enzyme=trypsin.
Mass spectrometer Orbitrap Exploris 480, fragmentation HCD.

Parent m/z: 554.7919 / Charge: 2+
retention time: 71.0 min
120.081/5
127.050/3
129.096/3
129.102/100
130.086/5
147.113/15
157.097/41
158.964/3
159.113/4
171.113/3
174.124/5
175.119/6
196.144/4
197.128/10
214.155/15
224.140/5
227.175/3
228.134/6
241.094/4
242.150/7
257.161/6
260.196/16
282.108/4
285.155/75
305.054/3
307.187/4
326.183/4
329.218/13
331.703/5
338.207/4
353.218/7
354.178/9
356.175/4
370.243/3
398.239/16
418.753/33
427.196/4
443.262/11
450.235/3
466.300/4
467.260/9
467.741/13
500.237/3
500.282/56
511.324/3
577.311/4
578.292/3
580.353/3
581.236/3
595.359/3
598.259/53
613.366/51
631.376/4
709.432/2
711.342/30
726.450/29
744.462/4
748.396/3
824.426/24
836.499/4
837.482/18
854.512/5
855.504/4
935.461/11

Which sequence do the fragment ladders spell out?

The uncharged mass of the precursor at m/z 554.7919 (2+) is 1107.569 Da.

y ladder as read from the C-terminus, with water plus a proton (19.018) as the base:
y1 147.113: +128.095 = K
y2 260.196: +113.083 = L/I
y3 427.196: +167.000 = S(+79.97)
y5 598.259: +171.063 = possibly G + N
y6 711.342: +113.083 = L/I
y7 824.426: +113.084 = L/I
End of the y ladder to MH+: 284.15 = possibly Q + R

Starting from a proton (1.007), the b series reads from the N-terminus:
b 157.097: +156.090 = possibly R, or G + V
b 285.155: +128.058 = Q
b 398.239: +113.084 = L/I
b 511.324: +113.085 = L/I

Combined: [gap 156.090]QLL[gap 171.063]S(ph)LK. These steps give only the mass of each gap. Mass does not tell L from I, so L stands for either.

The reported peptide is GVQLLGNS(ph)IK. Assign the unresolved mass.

156.090 Da is GV, whose residues add up to 156.090.
171.063 Da is GN, whose residues add up to 171.064.
The whole peptide comes to 1107.569 Da, against 1107.569 measured.

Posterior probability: 99%
Marked peaks:
129.10  a2
130.09  y1-NH3
147.11  y1
157.10  b2
171.11  int(LG)
214.16  int(QL-CO)
227.18  int(LL)
228.13  int(VQ)
242.15  int(QL)
257.16  a3
260.20  y2
285.16  b3
307.19  y6-H3PO4^2
329.22  y3-H3PO4
356.18  y6^2
370.24  a4
398.24  b4
427.20  y3
443.26  y4-H3PO4
467.74  y8-H2O^2
500.28  y5-H3PO4
511.32  b5
581.24  y5-NH3
598.26  y5
613.37  y6-H3PO4
711.34  y6
726.45  y7-H3PO4
824.43  y7
854.51  y8-H3PO4
935.46  y8-NH3